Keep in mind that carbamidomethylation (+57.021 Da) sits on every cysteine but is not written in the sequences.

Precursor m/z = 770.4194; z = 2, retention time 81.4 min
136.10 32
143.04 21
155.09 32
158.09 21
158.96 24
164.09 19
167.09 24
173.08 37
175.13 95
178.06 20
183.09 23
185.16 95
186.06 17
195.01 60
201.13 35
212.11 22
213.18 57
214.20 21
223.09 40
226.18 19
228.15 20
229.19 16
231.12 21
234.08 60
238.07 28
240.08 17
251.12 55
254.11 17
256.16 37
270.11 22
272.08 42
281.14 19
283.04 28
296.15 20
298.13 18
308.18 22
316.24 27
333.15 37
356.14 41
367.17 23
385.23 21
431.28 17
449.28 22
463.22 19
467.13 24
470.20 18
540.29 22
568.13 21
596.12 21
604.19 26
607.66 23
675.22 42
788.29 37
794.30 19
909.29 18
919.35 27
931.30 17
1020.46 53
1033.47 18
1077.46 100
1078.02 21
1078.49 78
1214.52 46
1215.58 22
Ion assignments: 175.13 = y1, 333.15 = y3, 604.19 = y6, 675.22 = y7, 788.29 = y8, 919.35 = y9, 1020.46 = y10, 1077.46 = y11, 1214.52 = y12, 607.66 = y12++, 213.18 = b2, 463.22 = b4, 228.15 = y2-H2O, 195.01 = b2-H2O, 308.18 = b3-H2O, 185.16 = a2, 298.13 = a3, 1215.58 = y12 isotope
Proposed peptides:
1. VILHGTMLAAAESAR (99%)
Chemical formula: C66H114N20O20S
Calculated mass: 1538.8239 Da
Precursor mass error: +0.2 ppm
Matched intensity: 40%
Backbone bonds with an ion: 10 of 14
Protein match: Uncharacterized oxidoreductase YdgJ (ydgJ, P77376)
Protein positions: 223-237
Taxon: Escherichia coli
Measured neutral mass: 1538.824 Da

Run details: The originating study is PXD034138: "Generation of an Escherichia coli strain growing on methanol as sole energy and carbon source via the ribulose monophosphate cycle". Material from Escherichia coli was analysed. Recorded for this sample: material: cells. The sample was digested using trypsin. MS/MS acquired on Orbitrap Fusion Lumos. MS2 resolution: low (0.5 m/z tolerance).